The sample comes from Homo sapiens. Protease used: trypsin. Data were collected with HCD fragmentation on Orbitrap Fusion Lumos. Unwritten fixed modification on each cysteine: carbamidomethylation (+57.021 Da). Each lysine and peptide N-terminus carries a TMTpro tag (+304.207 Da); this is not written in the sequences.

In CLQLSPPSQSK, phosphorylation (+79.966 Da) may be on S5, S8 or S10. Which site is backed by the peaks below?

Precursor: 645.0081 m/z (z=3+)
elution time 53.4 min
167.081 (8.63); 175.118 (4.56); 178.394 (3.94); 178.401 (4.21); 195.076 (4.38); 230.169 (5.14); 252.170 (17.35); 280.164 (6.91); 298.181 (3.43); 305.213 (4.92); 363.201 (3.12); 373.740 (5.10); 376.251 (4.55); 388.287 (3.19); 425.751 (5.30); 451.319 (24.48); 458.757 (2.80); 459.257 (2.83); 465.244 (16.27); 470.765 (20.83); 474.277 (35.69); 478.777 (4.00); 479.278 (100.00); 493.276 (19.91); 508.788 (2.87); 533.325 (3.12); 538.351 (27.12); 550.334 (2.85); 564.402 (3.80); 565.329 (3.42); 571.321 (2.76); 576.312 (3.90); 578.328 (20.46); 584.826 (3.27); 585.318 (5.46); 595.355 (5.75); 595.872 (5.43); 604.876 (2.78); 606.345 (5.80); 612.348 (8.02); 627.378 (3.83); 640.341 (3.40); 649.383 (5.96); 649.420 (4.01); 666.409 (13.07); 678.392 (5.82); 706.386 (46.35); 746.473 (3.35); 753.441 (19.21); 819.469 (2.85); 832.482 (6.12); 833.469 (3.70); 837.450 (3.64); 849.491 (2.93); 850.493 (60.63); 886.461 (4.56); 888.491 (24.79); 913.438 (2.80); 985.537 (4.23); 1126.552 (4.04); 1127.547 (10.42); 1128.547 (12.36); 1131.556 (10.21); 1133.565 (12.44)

Ion(s) y6 2+ at 474.277, y4 at 753.441 and y5 at 850.493: match for S5, no match for S8. The modification must be on S5, not on S10, to fit y6 2+ at 474.277, y2 at 538.351 and y5 at 850.493. Position of the modification: S5. Written out: CLQLS[Phospho]PPSQSK.

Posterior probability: 99%
Peak labels:
  451.319 y1
  538.351 y2
  666.409 y3
  753.441 y4
  850.493 y5
  425.751 y5 2+
  474.277 y6 2+
  465.244 b1
  578.328 b2
  706.386 b3
  819.469 b4
  649.383 y3-NH3
  832.482 y5-H2O
  833.469 y5-NH3
  508.788 y7-H3PO4 2+
  565.329 y8-H3PO4 2+
  888.491 b5-H3PO4
  985.537 b6-H3PO4
  550.334 a2
  678.392 a3
  612.348 precursor-H3PO4 3+
  305.213 whole tag